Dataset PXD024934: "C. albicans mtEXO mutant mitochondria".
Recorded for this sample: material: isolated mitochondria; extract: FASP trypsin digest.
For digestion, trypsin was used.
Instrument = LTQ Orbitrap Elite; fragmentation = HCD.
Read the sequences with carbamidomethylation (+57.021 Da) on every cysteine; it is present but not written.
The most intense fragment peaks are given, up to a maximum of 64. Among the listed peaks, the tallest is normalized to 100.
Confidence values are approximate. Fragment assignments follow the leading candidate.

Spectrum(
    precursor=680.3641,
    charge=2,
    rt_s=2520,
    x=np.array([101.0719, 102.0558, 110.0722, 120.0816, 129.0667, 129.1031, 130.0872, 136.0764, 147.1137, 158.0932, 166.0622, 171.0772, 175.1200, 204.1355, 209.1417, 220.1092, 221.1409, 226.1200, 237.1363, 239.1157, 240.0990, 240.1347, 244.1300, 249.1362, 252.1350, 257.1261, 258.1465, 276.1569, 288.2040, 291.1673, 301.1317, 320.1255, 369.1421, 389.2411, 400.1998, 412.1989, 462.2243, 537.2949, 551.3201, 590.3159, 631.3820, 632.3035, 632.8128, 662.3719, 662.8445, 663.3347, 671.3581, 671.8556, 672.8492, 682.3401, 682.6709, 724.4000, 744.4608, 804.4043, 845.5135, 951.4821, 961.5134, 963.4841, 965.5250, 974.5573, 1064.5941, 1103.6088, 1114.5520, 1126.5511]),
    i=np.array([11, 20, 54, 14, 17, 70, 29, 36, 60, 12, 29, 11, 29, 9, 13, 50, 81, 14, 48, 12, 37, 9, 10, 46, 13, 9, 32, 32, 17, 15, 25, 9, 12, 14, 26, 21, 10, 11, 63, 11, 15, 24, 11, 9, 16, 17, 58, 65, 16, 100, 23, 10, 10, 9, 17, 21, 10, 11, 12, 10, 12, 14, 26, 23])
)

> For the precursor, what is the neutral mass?
The calculation (m/z − 1.00728) × 2 returns 1358.714 Da.

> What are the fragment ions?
{"129.1031": "y1-H2O", "671.8556": "prec-NH3++", "147.1137": "y1", "671.3581": "prec-H2O++", "240.0990": "b2-NH3", "258.1465": "y2-H2O", "276.1569": "y2", "130.0872": "y1-NH3", "102.0558": "imm(E)", "845.5135": "y7", "631.3820": "y5", "1103.6088": "y9", "389.2411": "y3", "239.1157": "b2-H2O", "369.1421": "b3-NH3", "101.0719": "a1", "744.4608": "y6", "974.5573": "y8", "257.1261": "b2"}

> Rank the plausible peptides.
QQEETINKLEK
Confidence in the match: almost certain, 99%

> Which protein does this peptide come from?
ATPase inhibitor, mitochondrial (CAALFM_C104360CA, A0A1D8PD97), residues 64 to 74.

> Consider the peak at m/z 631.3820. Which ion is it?
The peak at m/z 631.3820 belongs to y5, i.e. the last 5 residues (NKLEK), charge 1+.